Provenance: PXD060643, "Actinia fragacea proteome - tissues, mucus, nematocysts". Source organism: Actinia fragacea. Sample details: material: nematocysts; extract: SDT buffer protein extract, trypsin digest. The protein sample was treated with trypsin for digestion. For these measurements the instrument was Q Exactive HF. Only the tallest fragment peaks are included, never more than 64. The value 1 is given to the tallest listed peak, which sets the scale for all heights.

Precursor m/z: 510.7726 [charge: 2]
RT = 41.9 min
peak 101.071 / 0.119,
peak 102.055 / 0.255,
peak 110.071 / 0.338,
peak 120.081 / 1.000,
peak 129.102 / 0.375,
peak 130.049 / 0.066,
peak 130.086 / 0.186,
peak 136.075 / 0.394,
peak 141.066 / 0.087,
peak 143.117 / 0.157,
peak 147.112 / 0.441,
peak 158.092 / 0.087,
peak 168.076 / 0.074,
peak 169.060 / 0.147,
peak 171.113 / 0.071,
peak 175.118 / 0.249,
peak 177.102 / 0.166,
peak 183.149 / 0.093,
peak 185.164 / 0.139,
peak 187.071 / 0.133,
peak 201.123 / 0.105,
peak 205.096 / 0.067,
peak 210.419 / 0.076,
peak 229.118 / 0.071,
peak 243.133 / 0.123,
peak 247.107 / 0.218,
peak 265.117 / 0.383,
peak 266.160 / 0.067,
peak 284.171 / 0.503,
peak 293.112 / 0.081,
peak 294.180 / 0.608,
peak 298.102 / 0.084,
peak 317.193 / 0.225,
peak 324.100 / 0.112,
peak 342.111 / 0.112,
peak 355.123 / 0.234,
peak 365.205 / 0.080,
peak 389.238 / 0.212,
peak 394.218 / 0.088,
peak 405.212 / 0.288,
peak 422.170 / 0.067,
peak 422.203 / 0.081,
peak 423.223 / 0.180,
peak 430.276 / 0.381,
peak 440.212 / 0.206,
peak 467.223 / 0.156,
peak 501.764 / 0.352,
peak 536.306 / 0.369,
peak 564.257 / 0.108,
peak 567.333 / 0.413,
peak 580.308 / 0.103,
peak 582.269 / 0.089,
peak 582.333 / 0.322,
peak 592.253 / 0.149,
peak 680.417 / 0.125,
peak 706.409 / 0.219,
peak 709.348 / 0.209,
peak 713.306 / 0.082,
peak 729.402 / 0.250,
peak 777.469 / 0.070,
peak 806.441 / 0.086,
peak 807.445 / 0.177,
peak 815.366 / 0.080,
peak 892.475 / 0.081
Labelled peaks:
147.112  y1 +K
294.180  y2 +F
423.223  y3 +E
536.306  y4 +I
706.409  y6 +GI
892.475  y8 +GE
129.102  y1-H2O
130.086  y1-NH3
405.212  y3-H2O
168.076  b2-H2O
169.060  b2-NH3
298.102  b3-NH3
355.123  b4-NH3
467.223  b5-H2O
580.308  b6-H2O
709.348  b7-H2O
101.071  a1
158.092  a2
501.764  precursor-H2O 2+
102.055  imm. E
120.081  imm. F
Best candidate: QGEGIIEFK (prob. 99%)
PTMs: none
Elemental formula: C46H73N11O15
Calculated monoisotopic mass: 1019.5288 Da
Precursor mass error: +1.8 ppm
Explained intensity: 44%
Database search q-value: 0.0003
Protein: Serine/arginine-rich splicing factor 6-like (LOC116293609, A0A6P8HMH8)
Location: 134-142
Precursor neutral mass: 1019.531 Da